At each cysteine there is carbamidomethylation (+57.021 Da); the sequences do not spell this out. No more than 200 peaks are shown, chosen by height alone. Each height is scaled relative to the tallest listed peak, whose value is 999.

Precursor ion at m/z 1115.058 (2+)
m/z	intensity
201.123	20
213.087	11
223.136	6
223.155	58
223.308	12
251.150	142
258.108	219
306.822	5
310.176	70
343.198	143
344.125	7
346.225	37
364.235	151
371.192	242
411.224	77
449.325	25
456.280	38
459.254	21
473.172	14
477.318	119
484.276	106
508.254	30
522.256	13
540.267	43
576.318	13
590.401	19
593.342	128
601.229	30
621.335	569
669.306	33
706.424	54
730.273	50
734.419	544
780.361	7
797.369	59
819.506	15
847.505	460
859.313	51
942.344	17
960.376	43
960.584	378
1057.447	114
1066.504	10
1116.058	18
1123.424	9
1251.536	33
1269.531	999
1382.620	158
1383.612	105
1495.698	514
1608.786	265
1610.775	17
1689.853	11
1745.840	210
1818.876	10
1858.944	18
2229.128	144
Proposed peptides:
  AADIIHILIPDMEQEETYK - 0.99
Formula: C99H157N23O33S
Matched intensity: 92%
Source protein: Ketol-acid reductoisomerase (NADP(+)) (ilvC, A0A060HPS6)
Organism: Nitrososphaera viennensis
Measured neutral mass: 2228.101 Da
Annotation: y2+ at 310.18, y3+ at 411.22, y4+ at 540.27, y5+ at 669.31, y6+ at 797.37, y8+ at 1057.45, y10+ at 1269.53, y11+ at 1382.62, y12+ at 1495.70, y13+ at 1608.79, y14+ at 1745.84, b3+ at 258.11, b4+ at 371.19, b5+ at 484.28, b6+ at 621.34, b7+ at 734.42, b8+ at 847.51, b9+ at 960.58, b15+ at 1689.85, y4-H2O+ at 522.26, a4+ at 343.20, a5+ at 456.28, a6+ at 593.34, a7+ at 706.42, a8+ at 819.51, int PD at 213.09, int IH-CO at 223.16, int IH at 251.15, int PDM at 344.13, int IIH at 364.24, int PDME at 473.17, int IIHI at 477.32, int PDMEQ at 601.23, int PDMEQE at 730.27, y11+ isotope at 1383.61

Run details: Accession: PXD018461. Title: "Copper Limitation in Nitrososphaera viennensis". The sample was prepared from Nitrososphaera viennensis EN76. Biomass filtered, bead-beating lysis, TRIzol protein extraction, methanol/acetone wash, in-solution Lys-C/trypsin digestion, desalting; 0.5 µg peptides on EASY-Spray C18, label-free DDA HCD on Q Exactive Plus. Experimental condition: strain: EN76; material: cells; treatment: copper limitation (TETA chelator); time: 13 days; extract: TRIzol protein extract. For digestion, trypsin was used. Instrument | Q Exactive Plus. Peaks come from MaxQuant's processed lists, in which most multiply charged fragments are given as 1+.